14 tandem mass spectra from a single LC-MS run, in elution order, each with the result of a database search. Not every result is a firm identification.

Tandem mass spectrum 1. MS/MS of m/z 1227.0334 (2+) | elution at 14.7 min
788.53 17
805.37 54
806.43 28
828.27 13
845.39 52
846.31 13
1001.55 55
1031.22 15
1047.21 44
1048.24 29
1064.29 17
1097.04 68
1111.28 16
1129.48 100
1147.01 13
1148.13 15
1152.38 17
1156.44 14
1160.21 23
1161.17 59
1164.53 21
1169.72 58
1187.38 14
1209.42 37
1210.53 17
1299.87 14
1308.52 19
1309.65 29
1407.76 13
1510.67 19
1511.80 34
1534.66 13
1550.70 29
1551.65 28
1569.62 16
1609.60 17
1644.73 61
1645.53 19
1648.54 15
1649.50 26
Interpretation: [TMT6plex]-QNGSNDSDRYS[Phospho]DNEEGK[TMT6plex] [weak, 55%]; else [TMT6plex]-QNGSNDS[Phospho]DRYSDNEEGK[TMT6plex] [very weak, 30%]
Too few site-determining ions to place the modification firmly.
Protein match: Lamina-associated polypeptide 2, isoform alpha (TMPO, P42166) | Protein positions: 174-190
Matched peaks for the leading candidate: y5 = 805.37, y5 M+1 = 806.43, b6-NH3 = 828.27, b6 = 845.39, b6 M+1 = 846.31, b8 = 1047.21, b8 M+1 = 1048.24, y8-H3PO4 = 1152.38, y9-H3PO4 = 1308.52, y11-H3PO4 = 1510.67, b12-H3PO4 = 1550.70, b12-H3PO4 M+1 = 1551.65, b12 = 1648.54

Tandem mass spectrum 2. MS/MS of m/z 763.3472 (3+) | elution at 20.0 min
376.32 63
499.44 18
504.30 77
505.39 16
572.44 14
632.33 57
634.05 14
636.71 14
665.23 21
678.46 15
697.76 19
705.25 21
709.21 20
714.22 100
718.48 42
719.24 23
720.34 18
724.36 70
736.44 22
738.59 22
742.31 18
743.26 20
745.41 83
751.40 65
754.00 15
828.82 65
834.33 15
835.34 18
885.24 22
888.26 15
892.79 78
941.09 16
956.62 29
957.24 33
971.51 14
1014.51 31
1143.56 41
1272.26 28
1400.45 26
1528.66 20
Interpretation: [TMT6plex]-TDT[Phospho]EEEEEQQQQQK[TMT6plex] [moderate, 70%]; else [TMT6plex]-T[Phospho]DTEEEEEQQQQQK[TMT6plex] [very weak, 25%]
Too few site-determining ions to place the modification firmly.
Protein match: Transcription factor 20 (TCF20, Q9UGU0) | Protein positions: 1762-1775
Matched peaks for the leading candidate: y1 = 376.32, y2 = 504.30, y2 M+1 = 505.39, b7(2+) = 572.44, y3 = 632.33, b8(2+) = 636.71, y4-H2O = 742.31, y4-NH3 = 743.26, b11(2+) = 828.82, b5 = 885.24, y5 = 888.26, b12(2+) = 892.79, b13(2+) = 957.24, b6 = 1014.51, b7 = 1143.56, b8 = 1272.26, b9 = 1400.45, b10 = 1528.66

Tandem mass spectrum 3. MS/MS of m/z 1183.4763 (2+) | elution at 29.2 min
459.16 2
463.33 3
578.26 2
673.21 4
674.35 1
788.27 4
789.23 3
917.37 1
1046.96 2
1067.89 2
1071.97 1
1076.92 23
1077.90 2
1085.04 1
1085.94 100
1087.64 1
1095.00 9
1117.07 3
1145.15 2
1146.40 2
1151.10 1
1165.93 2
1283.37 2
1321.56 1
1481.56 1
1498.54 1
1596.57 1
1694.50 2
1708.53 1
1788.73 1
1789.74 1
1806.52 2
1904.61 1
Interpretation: [TMT6plex]-NDVDDEEVHGS[Phospho]S[Phospho]DDSK[TMT6plex] [strong, 85%]
Monoisotopic mass: 2364.9402 Da | Precursor mass error: -0.9 ppm | Protein match: Centromere protein C (CENPC, Q03188) | Protein positions: 699-714 | Residues the ladder does not order: N1-D2, V3-D4, E7-D13, S15-K16
Matched peaks: b2 = 459.16, y2 = 463.33, y3 = 578.26, b4 = 673.21, b4 M+1 = 674.35, b5 = 788.27, b6 = 917.37, b10-H2O = 1321.56

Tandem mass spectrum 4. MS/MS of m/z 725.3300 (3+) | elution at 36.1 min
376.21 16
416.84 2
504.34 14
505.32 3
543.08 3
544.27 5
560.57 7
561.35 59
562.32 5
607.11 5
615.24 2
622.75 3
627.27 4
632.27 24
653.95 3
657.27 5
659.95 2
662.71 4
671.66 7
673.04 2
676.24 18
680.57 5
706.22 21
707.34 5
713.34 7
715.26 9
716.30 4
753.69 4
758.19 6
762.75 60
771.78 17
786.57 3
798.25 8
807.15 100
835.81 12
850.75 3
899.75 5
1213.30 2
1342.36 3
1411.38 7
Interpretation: [Acetyl]-ASGTASRS[Phospho]EDEESLAGQK[TMT6plex] [weak, 40%]; else [Acetyl]-AS[Phospho]GTASRSEDEESLAGQK[TMT6plex] [very weak, 20%]; else [Acetyl]-ASGTAS[Phospho]RSEDEESLAGQK[TMT6plex] [very weak, 20%]; else [Acetyl]-ASGT[Phospho]ASRSEDEESLAGQK[TMT6plex] [very weak, 15%]
Too few site-determining ions to place the modification firmly.
Protein match: Microspherule protein 1 (MCRS1, Q96EZ8) | Protein positions: 15-32
Matched peaks for the leading candidate: y1 = 376.21, y6(2+) = 416.84, y2 = 504.34, y2 M+1 = 505.32, y3-NH3 = 544.27, y3 = 561.35, y3 M+1 = 562.32, y4-NH3 = 615.24, b12-H3PO4(2+) = 622.75, y4 = 632.27, b12-H2O(2+) = 662.71, b12(2+) = 671.66, b13-H2O(2+) = 706.22, b13(2+) = 715.26, b15-H3PO4(2+) = 758.19, b14-H2O(2+) = 762.75, b14(2+) = 771.78, b15-H2O(2+) = 798.25, b15(2+) = 807.15, b16(2+) = 835.81, b17-H3PO4(2+) = 850.75, b11 = 1213.30, b12 = 1342.36, b13-H2O = 1411.38

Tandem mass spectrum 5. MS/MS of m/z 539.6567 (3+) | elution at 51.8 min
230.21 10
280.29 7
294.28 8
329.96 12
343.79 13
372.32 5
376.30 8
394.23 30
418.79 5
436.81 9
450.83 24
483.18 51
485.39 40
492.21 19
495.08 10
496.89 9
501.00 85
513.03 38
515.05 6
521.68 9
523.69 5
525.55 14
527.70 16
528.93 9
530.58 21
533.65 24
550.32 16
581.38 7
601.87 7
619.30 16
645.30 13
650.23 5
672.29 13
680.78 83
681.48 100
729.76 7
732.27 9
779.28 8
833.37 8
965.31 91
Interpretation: [TMT6plex]-K[TMT6plex]VTLS[Phospho]SSK[TMT6plex] [very strong, 98%]
Monoisotopic mass: 1615.9519 Da | Precursor mass error: -2.2 ppm | Protein match: WASH complex subunit 2A (WASHC2A, Q641Q2) | Protein positions: 516-523 | Residues the ladder does not order: none
Matched peaks: b1(2+) = 294.28, b2(2+) = 343.79, y1 = 376.30, b3(2+) = 394.23, b4(2+) = 450.83, b5-H3PO4(2+) = 485.39, b5-H2O(2+) = 525.55, y3 = 550.32, y4-H3PO4 = 619.30

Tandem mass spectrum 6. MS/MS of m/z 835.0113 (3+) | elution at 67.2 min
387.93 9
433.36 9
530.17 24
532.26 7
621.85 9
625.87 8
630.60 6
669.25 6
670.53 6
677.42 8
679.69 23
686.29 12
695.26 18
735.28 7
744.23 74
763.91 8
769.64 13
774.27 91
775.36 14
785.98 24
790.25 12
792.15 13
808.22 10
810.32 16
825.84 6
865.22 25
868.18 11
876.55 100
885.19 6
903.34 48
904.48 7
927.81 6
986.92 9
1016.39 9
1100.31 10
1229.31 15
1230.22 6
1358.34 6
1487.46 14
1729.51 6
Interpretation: [TMT6plex]-EDNSS[Phospho]EEEEEIEPFPEER [weak, 50%]; else [TMT6plex]-EDNS[Phospho]SEEEEEIEPFPEER [weak, 50%]
Too few site-determining ions to place the modification firmly.
Protein match: AT-rich interactive domain-containing protein 4B (ARID4B, Q4LE39) | Protein positions: 292-309
Matched peaks for the leading candidate: y6(2+) = 387.93, y4 = 530.17, b9-H3PO4(2+) = 630.60, b9-H2O(2+) = 670.53, y5 = 677.42, b9(2+) = 679.69, b10-H3PO4(2+) = 695.26, b10-H2O(2+) = 735.28, b10(2+) or b5-H3PO4 = 744.23, y6 = 774.27, y6 M+1 = 775.36, b12(2+) = 865.22, y7-H2O = 885.19, y7 = 903.34, y7 M+1 = 904.48, b15-H3PO4(2+) = 986.92, y8 = 1016.39, b7 = 1100.31, b8 = 1229.31, b8 M+1 = 1230.22, b9 = 1358.34, b10 = 1487.46, b12 = 1729.51

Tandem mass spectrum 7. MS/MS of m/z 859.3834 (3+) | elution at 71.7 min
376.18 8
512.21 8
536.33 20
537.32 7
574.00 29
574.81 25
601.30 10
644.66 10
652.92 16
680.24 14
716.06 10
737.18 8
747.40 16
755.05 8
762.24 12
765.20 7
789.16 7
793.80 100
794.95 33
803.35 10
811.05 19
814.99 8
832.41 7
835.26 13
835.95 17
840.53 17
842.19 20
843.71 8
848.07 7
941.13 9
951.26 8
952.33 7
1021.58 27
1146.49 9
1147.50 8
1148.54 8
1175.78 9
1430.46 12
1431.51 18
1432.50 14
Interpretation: [TMT6plex]-S[Phospho]DSESEEEDLPVGEEVC[Carbamidomethyl]K[TMT6plex] [very weak, 35%]; else [TMT6plex]-SDSES[Phospho]EEEDLPVGEEVC[Carbamidomethyl]K[TMT6plex] [very weak, 25%]; else [TMT6plex]-SDS[Phospho]ESEEEDLPVGEEVC[Carbamidomethyl]K[TMT6plex] [very weak, 25%]
Too few site-determining ions to place the modification firmly.
Protein match: Insulin receptor substrate 4 (IRS4, O14654) | Protein positions: 64-81
Matched peaks for the leading candidate: y1 = 376.18, b2 = 512.21, y2 = 536.33, y2 M+1 = 537.32, y8(2+) = 574.00, b10(2+) = 716.06, y4-NH3 = 747.40, b11-H2O(2+) = 755.05, b12-H3PO4(2+) = 765.20, b13-H3PO4(2+) = 793.80, b13(2+) = 842.19, y8 = 1146.49, b10 = 1430.46

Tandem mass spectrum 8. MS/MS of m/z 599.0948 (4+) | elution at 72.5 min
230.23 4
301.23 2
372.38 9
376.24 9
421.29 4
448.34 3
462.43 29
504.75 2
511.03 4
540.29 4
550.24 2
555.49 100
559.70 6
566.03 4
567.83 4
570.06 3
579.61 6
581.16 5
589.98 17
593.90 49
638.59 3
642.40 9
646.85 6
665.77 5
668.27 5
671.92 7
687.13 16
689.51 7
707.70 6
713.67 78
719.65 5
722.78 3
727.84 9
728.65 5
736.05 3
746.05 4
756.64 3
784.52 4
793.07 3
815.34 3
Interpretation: [TMT6plex]-AAPAQVRPPS[Phospho]PGNIRPVK[TMT6plex] [very strong, 99%]
Monoisotopic mass: 2392.3510 Da | Precursor mass error: -0.4 ppm | Protein match: Ensconsin (MAP7, Q14244) | Protein positions: 356-373 | Residues the ladder does not order: P3-A4, V6-R7, P8-S10, P11-V17
Matched peaks: b1 = 301.23, b2 = 372.38, y1 = 376.24, b7(2+) = 462.43, b4 = 540.29, y8(2+) = 555.49, y9-H3PO4(2+) = 589.98, b10-H3PO4(2+) = 593.90, b11-H3PO4(2+) or y15(3+) = 642.40, b5 = 668.27, y11-H3PO4(2+) or y10(2+) = 687.13, b13-H3PO4(2+) = 727.84, y11(2+) = 736.05, b14-H3PO4(2+) = 784.52

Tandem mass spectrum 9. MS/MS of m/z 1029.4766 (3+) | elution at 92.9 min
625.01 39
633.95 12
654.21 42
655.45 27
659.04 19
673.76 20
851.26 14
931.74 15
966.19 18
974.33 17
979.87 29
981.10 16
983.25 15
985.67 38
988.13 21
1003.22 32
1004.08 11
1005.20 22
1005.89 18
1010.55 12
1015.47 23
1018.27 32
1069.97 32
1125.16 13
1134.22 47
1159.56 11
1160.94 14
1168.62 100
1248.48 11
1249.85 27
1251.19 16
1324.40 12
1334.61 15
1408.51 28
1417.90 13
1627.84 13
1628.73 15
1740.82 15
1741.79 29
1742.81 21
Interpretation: [TMT6plex]-IFQGSFGGPTLYENPHYQS[Phospho]PNMHR [strong, 90%]
Monoisotopic mass: 3085.4109 Da | Precursor mass error: -0.9 ppm | Protein match: Ribosome biogenesis protein BRX1 homolog (BRIX1, Q8TDN6) | Protein positions: 243-266 | Residues the ladder does not order: I1-L11, Y12-N14, P15-H16, Q18-S19, P20-R24
Matched peaks: y10-H3PO4(2+) or y9(2+) = 625.01, y5 = 654.21, y10(2+) = 673.76, y7-H3PO4 = 851.26, b16(2+) = 988.13, b17(2+) = 1069.97, y10-H3PO4 = 1248.48, b11 = 1334.61, b14 = 1740.82

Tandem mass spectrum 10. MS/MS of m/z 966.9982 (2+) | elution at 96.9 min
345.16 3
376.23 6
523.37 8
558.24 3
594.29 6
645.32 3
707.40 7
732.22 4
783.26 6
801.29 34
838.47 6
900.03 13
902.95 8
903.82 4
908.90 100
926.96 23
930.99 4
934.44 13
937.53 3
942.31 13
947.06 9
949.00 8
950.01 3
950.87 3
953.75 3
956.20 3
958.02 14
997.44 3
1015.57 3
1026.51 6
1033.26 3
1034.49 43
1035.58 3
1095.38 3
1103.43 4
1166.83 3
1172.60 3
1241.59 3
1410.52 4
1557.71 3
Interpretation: [TMT6plex]-DVNSSS[Phospho]PVMLAFK[TMT6plex] [strong, 95%]
Monoisotopic mass: 1931.9833 Da | Precursor mass error: -0.8 ppm | Protein match: Translin-associated protein X (TSNAX, Q99598) | Protein positions: 28-40 | Residues the ladder does not order: V2-N3
Matched peaks: b1 = 345.16, y1 = 376.23, y2 = 523.37, b3 = 558.24, y3 = 594.29, b4 = 645.32, y4 = 707.40, b5 = 732.22, b6-H3PO4 = 801.29, y5 = 838.47, y6 = 937.53, precursor-H2O(2+) = 958.02, b8-H3PO4 = 997.44, y7 = 1034.49, y7 M+1 = 1035.58, b8 = 1095.38, b10-H3PO4 = 1241.59, b11 = 1410.52, b12 = 1557.71

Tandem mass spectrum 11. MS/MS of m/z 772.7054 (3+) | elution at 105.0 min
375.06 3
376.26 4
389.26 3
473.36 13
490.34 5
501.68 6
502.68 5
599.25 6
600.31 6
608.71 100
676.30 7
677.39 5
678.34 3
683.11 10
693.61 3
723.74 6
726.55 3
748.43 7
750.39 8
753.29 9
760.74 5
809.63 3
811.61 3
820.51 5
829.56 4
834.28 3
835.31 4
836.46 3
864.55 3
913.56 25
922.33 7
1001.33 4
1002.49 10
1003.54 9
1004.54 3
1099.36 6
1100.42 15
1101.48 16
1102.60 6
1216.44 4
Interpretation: [TMT6plex]-SSSM[Oxidation]S[Phospho]YVDGFIGTWPK[TMT6plex] [very weak, 35%]; else [TMT6plex]-SSSM[Oxidation]SY[Phospho]VDGFIGTWPK[TMT6plex] [very weak, 15%]; else [TMT6plex]-SSS[Phospho]M[Oxidation]SYVDGFIGTWPK[TMT6plex] [very weak, 10%]; else [TMT6plex]-SS[Phospho]SM[Oxidation]SYVDGFIGTWPK[TMT6plex] [very weak, 10%]
Too few site-determining ions to place the modification firmly.
Matched peaks for the leading candidate: y2 = 473.36, b11(2+) = 750.39, b13-H2O(2+) = 820.51, b13(2+) = 829.56, y13-H3PO4(2+) = 864.55

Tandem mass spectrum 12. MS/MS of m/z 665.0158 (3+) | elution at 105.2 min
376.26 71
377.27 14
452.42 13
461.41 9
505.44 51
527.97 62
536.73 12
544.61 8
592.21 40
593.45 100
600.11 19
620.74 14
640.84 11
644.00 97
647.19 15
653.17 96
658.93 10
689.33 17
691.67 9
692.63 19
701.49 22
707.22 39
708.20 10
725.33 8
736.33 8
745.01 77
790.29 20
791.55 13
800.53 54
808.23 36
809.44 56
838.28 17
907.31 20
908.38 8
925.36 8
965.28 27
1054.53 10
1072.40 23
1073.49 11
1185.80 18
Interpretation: [TMT6plex]-S[Phospho]LTNLSFLTDSEK[TMT6plex] [moderate, 75%]; else [TMT6plex]-SLT[Phospho]NLSFLTDSEK[TMT6plex] [very weak, 25%]
Too few site-determining ions to place the modification firmly.
Protein match: Neuron navigator 1 (NAV1, Q8NEY1) | Protein positions: 90-102
Matched peaks for the leading candidate: y1 = 376.26, y1 M+1 = 377.27, y6(2+) = 461.41, y2 = 505.44, b7-H2O(2+) = 527.97, b7(2+) = 536.73, b8-H3PO4(2+) = 544.61, y3 = 592.21, b8(2+) = 593.45, b9(2+) = 644.00, precursor-H2O(3+) = 658.93, y4-H2O = 689.33, y10(2+) = 691.67, b10(2+) = 701.49, y4 = 707.22, b4 = 725.33, b11(2+) = 745.01, b12-H2O(2+) = 800.53, y5 = 808.23, b12(2+) = 809.44, b5 = 838.28, b6-H2O = 907.31, b6-H2O M+1 = 908.38, b6 = 925.36, b7 = 1072.40, b7 M+1 = 1073.49

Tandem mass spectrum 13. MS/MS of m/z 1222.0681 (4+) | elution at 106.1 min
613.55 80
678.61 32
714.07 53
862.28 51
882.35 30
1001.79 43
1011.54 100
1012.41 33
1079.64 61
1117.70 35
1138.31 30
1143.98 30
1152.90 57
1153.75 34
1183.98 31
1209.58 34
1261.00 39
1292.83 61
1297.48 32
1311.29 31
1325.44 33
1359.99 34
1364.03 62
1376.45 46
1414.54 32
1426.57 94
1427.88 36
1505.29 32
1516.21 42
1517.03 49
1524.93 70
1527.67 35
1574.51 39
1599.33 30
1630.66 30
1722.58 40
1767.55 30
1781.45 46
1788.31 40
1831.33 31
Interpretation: [TMT6plex]-LSNPQIEWQNS[Phospho]TIDSEDGEQFDNMTDGVAEPMHGSLAGVK[TMT6plex] [very weak, 20%]; else [TMT6plex]-LSNPQIEWQNSTIDS[Phospho]EDGEQFDNMTDGVAEPMHGSLAGVK[TMT6plex] [very weak, 20%]; else [TMT6plex]-LSNPQIEWQNST[Phospho]IDSEDGEQFDNMTDGVAEPMHGSLAGVK[TMT6plex] [very weak, 10%]; else [TMT6plex]-LSNPQIEWQNSTIDSEDGEQFDNMT[Phospho]DGVAEPMHGSLAGVK[TMT6plex] [very weak, 5%]
Too few site-determining ions to place the modification firmly.
Matched peaks for the leading candidate: b6 = 882.35, b7 = 1011.54, b7 M+1 = 1012.41, y19(2+) = 1079.64, y20(2+) = 1152.90, y13 = 1524.93

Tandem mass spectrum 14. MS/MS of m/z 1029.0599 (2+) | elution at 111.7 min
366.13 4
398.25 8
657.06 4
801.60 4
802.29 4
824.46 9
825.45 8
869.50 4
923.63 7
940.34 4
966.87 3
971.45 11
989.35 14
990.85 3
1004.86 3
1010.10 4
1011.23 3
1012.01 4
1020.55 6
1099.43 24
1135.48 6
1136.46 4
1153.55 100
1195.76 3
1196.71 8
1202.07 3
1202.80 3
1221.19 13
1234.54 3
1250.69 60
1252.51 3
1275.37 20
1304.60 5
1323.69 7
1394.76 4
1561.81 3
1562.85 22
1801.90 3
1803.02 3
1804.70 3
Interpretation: [TMT6plex]-VS[Phospho]PAAAQLADTLFSK[TMT6plex] [weak, 60%]
Matched peaks: b2-H3PO4 = 398.25, y5 = 824.46, b9-H3PO4 = 1020.55, b10-H3PO4 = 1135.48, b10-H3PO4 M+1 = 1136.46, y9-NH3 = 1234.54, y10-H2O = 1304.60, y13 = 1561.81

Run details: The sample originates from Homo sapiens. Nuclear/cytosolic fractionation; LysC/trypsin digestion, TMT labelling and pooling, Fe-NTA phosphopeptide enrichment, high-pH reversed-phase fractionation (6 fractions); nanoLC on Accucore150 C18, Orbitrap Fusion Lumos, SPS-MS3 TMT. Sample conditions: strain: HEK293T; material: cells; extract: phosphopeptide enrichment (Fe-NTA); fraction: 1. The digesting enzyme was trypsin. Acquisition: CID on Orbitrap Fusion Lumos. Fragment tolerance: 0.5 m/z.